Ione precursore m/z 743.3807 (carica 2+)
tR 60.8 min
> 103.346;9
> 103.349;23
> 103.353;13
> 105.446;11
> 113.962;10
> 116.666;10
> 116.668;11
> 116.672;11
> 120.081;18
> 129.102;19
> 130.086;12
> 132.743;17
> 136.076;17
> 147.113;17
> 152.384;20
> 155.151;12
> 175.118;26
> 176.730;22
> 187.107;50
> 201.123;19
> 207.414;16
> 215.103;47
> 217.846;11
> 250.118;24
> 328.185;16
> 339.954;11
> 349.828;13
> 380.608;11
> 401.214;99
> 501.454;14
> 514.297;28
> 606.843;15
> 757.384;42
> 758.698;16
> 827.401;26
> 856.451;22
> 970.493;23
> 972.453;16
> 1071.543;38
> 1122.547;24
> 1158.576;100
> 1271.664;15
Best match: DVISTNVNEIPER
Reliability: near certain, 99%
Modifications: none; Theoretical neutral mass: 1484.7471 Da; Precursor mass error: -0.2 ppm; Share of listed intensity explained: 56%; Cleavages seen: 9 of 12; From protein: Hemicentin-1 (HMCN1, A0A2B4SKM3); Position in protein: 614-626; Protein's organism: Stylophora pistillata; Precursor neutral mass: 1484.747 Da; Peptide ends: one end was not made by the enzyme; Order not shown by the fragments: D1-V2, N8-E9, P11-E12
Interpreted peaks: y(1) 175.118 | y(3) 401.214 | y(4) 514.297 | y(6) 757.384 | y(7) 856.451 | y(8) 970.493 | y(9) 1071.543 | y(10) 1158.576 | y(11) 1271.664 | b(2) 215.103 | b(3) 328.185 | b(9) 972.453 | a(2) 187.107 | internal IS 201.123

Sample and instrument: Derived from Stylophora pistillata. Conditions of this sample: material: skeleton (cleaned skeletal powder); treatment: BS3 cross-linking; extract: EDTA-soluble skeletal organic matrix. The enzyme used for digestion was trypsin. MS used: Q Exactive HF.